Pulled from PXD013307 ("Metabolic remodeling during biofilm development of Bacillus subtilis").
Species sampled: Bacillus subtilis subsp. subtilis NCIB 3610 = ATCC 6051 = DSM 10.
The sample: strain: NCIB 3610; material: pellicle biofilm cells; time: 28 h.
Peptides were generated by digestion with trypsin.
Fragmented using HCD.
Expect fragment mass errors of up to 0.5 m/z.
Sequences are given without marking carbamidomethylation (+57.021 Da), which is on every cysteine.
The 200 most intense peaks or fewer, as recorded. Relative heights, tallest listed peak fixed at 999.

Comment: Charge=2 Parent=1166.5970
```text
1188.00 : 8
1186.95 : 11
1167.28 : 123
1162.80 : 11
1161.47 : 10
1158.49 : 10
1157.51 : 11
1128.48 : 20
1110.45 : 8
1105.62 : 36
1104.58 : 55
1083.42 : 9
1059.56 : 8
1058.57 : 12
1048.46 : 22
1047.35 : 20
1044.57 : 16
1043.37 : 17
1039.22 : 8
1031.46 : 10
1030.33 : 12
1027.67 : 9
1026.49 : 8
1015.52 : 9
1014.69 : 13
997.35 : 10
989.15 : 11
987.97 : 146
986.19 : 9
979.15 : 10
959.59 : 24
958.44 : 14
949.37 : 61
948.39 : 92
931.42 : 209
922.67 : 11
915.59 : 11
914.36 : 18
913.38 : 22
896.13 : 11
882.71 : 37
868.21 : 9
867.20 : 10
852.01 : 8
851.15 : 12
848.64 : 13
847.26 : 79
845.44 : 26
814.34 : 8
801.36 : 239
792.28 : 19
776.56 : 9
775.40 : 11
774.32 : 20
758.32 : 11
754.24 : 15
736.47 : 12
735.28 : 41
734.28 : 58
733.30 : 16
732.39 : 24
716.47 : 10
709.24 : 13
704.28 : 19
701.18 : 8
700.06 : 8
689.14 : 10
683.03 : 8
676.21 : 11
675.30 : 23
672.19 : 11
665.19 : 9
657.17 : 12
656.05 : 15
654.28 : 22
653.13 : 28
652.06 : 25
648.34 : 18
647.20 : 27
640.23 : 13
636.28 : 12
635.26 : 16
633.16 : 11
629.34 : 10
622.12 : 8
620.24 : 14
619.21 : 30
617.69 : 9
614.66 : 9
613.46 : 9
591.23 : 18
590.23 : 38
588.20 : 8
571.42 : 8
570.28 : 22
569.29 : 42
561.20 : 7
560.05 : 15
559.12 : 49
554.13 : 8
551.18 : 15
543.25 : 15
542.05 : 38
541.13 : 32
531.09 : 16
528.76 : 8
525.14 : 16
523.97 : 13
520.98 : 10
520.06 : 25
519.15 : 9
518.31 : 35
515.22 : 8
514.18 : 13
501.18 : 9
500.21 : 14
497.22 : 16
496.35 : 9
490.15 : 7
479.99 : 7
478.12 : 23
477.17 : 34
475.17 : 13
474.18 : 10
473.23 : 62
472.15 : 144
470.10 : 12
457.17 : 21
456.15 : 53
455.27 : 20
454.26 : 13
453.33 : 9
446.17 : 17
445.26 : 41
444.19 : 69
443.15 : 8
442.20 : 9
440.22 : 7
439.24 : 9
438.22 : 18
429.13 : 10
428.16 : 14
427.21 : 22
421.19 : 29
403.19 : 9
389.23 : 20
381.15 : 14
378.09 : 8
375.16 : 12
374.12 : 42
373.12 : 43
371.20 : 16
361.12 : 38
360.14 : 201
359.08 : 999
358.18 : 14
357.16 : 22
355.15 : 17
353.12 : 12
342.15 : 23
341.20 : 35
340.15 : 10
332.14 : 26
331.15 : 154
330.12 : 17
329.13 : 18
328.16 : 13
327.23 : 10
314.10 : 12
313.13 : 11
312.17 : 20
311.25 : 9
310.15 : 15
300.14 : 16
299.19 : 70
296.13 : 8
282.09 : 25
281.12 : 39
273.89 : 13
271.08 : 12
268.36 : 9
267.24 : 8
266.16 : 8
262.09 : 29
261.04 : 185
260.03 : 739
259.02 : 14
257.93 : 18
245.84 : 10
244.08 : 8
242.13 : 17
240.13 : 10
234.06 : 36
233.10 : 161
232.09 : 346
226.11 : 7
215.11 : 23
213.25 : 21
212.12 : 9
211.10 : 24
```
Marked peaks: 232.09 = a2 | 260.03 = b2 or y2 | 331.15 = a3 | 341.20 = b3-H2O | 359.08 = b3 | 360.14 = b3 iso1 | 444.19 = a4 | 472.15 = b4 | 473.23 = b4 iso1 | 518.31 = y4 | 519.15 = y4 iso1 | 569.29 = b5 | 647.20 = y5 | 732.39 = b6 | 734.28 = y6 | 801.36 = a7 | 847.26 = y7 | 931.42 = y8-NH3 or y17^2 | 948.39 = y8 | 949.37 = y8 iso1 | 987.97 = y18^2 | 1047.35 = y9 | 1104.58 = y10 | 1105.62 = y10 iso1
Shortlist:
* CVVLPYPSNPTGVTLSEEELK [0.98]
Modifications: only the fixed ones
Formula: C103H166N24O35S
Calculated mass: 2331.1668 Da
Mass error: +5.4 ppm
Matched intensity: 54%
Bonds covered: 11 of 20
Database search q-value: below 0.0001
Protein: Probable N-acetyl-LL-diaminopimelate aminotransferase (dapX, P16524)
Organism: Bacillus subtilis
Residues the ladder does not order: C1-V3, P7-T11, E18-K21